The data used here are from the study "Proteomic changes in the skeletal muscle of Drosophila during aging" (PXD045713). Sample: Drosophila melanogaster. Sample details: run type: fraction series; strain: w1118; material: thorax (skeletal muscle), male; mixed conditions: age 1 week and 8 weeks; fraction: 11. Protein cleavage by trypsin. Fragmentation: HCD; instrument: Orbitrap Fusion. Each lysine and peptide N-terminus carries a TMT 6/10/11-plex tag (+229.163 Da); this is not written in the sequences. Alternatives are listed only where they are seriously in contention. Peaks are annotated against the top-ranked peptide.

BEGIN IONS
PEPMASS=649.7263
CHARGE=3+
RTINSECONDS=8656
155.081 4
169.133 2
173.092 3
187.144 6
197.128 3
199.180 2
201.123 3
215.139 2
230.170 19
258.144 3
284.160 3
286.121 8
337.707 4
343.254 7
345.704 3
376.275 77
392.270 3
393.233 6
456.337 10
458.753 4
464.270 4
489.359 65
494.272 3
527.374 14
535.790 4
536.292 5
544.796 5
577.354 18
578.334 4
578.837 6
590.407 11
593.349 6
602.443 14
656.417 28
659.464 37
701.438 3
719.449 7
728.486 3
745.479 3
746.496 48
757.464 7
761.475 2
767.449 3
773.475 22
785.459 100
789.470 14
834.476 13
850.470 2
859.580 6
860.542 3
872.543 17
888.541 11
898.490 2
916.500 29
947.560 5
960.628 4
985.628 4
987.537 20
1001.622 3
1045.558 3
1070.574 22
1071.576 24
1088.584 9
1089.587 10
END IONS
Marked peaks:
376.275 y1
489.359 y2
602.443 y3
659.464 y4
746.496 y5
859.580 y6
960.628 y7
343.254 b1
456.337 b2
527.374 b3
656.417 b4
785.459 b5
916.500 b6
987.537 b7
1088.584 b8
728.486 y5-H2O
767.449 b5-H2O
898.490 b6-H2O
1070.574 b8-H2O
757.464 a5
155.081 internal-AT-H2O
173.092 internal-AT
187.144 internal-TL-CO
197.128 internal-TL-H2O
201.123 internal-LS
215.139 internal-TL
258.144 internal-LSG
230.170 whole tag
1071.576 b8-H2O 13C
1089.587 b8 13C
Call: LLAEEMATLSGLLK
Match probability: 99%
Mods: only the fixed ones; Formula: C82[13C]8H157N17[15N]2O25S; Theoretical neutral mass: 1946.1528 Da; Precursor error: +2.2 ppm; Share of listed intensity explained: 73%; Backbone bonds with an ion: 13 of 13; Protein's organism: Drosophila melanogaster; Measured neutral mass: 1946.157 Da; Order taken from the database: none